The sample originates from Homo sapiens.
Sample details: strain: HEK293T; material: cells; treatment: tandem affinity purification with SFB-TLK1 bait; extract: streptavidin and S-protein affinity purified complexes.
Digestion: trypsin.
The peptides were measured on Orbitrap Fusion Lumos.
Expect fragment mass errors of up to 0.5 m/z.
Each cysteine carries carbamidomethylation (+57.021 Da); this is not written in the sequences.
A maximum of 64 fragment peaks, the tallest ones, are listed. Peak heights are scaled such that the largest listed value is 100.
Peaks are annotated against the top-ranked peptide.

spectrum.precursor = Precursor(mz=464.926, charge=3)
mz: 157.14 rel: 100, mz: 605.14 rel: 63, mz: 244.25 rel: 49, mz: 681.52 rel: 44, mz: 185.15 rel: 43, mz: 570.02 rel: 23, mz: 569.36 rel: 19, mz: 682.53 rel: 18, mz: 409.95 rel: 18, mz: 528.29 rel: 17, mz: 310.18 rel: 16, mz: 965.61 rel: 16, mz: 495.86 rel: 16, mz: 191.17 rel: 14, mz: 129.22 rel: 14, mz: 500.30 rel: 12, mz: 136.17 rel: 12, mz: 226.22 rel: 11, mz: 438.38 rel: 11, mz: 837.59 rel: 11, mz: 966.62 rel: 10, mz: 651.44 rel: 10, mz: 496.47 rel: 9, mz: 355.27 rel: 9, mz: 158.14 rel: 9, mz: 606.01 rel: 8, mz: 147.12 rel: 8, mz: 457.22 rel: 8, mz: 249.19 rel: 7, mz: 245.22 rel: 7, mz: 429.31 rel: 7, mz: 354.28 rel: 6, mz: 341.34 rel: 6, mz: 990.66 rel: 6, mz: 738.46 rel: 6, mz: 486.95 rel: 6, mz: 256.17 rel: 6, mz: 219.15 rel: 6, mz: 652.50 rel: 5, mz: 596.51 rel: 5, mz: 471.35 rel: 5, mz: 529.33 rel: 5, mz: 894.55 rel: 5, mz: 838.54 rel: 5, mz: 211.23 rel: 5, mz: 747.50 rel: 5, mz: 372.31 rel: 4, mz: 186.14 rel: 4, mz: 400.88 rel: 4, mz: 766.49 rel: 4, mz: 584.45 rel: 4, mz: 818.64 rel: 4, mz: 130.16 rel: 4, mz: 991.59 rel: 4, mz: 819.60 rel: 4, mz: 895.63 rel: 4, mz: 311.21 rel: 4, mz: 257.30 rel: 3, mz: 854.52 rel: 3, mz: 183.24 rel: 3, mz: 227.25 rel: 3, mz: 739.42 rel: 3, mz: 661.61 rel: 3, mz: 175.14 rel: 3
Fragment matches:
- y(1)-H2O, 129.22
- y(1), 147.12
- a(2), 157.14
- b(2), 185.15
- y(2)-H2O, 226.22
- y(2), 244.25
- b(3), 256.17
- y(6)^2+, 341.34
- y(3)-H2O, 354.28
- y(3)-NH3, 355.27
- y(3), 372.31
- y(7)^2+, 409.95
- y(4), 471.35
- y(9)^2+, 495.86
- y(10)^2+, 569.36
- y(5), 584.45
- y(11)^2+, 605.14
- y(12)^2+, 661.61
- y(6), 681.52
- y(6) iso1, 682.53
- y(7), 818.64
- y(9), 990.66
- y(9) iso1, 991.59
Top hit: ALAFGDHPIVQPK (confidence 0.99)
Elemental formula: C65H101N17O17; Backbone bonds with an ion: 11 of 12; From protein: Serine/threonine-protein kinase tousled-like 1 (TLK1, Q9UKI8); Residues: 193-205; Species: Homo sapiens